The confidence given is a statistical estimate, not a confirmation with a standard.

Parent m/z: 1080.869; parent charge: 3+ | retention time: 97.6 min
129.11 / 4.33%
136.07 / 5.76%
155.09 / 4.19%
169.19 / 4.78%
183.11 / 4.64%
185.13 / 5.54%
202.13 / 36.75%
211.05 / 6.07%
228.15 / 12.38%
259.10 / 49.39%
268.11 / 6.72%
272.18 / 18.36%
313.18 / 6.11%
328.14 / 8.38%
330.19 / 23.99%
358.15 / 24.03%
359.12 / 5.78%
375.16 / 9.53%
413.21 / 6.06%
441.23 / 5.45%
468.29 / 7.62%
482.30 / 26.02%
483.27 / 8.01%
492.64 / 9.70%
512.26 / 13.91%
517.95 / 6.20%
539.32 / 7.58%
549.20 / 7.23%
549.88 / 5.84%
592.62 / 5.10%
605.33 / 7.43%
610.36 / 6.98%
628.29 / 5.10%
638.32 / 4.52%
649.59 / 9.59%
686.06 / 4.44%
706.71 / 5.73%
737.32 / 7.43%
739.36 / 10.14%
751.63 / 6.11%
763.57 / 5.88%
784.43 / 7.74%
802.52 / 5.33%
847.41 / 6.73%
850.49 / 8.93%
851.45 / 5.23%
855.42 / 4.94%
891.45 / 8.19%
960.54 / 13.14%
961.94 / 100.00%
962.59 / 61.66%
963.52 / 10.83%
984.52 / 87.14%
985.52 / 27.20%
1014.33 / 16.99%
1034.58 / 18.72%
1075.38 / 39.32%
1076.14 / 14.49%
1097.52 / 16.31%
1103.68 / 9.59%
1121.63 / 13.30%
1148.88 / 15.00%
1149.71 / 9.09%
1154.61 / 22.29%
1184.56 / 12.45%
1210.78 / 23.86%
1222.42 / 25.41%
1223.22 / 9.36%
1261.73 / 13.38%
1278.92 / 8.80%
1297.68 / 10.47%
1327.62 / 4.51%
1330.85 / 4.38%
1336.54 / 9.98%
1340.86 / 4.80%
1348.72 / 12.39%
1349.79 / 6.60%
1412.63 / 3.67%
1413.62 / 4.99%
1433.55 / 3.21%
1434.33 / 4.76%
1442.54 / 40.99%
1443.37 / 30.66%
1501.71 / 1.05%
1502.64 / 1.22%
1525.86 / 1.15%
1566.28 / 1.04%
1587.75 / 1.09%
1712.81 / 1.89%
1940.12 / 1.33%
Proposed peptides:
1. NSGVPDDIFKLDDLSVLDLSHNQLTECPR | high, 99%
PTMs: none | Matched intensity: 32% | Bond coverage: 17 of 28 | From protein: Protein flightless-1 homolog (Flii, Q9JJ28) | Protein positions: 93-121 | Observed mass: 3239.585 Da | Residues the ladder does not order: N1-S2, K10-V16, N22-L24, T25-E26, P28-R29
Peak annotations: 185.13 is b(2)-NH3, 202.13 is b(2), 228.15 is b(5)++, 259.10 is b(3), 272.18 is y(2), 330.19 is a(4), 358.15 is b(4), 359.12 is b(4) iso1, 375.16 is y(3), 549.20 is y(9)++, 605.33 is y(5), 649.59 is y(11)++, 763.57 is y(13)++, 891.45 is y(23)+++, 960.54 is y(8), 1097.52 is y(9), 1148.88 is y(20)++, 1184.56 is y(10), 1222.42 is y(21)++, 1278.92 is y(22)++, 1297.68 is y(11), 1336.54 is y(23)++, 1412.63 is y(12), 1442.54 is y(25)++, 1525.86 is y(13)

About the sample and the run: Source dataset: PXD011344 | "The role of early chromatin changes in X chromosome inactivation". This sample is of Mus musculus origin. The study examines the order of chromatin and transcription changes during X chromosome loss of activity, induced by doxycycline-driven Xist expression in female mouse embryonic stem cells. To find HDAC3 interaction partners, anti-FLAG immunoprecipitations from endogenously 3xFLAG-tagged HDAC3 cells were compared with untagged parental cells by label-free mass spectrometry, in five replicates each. The sample: strain: TX1072 female embryonic stem cell line or derived clone; material: embryonic stem cell nuclear extract; extract: anti-FLAG immunoprecipitation, on-bead digest. The peptides result from digestion with trypsin. Precursors were fragmented using HCD; instrument: Orbitrap Fusion. Low-resolution MS/MS; allow 0.5 m/z on fragment masses.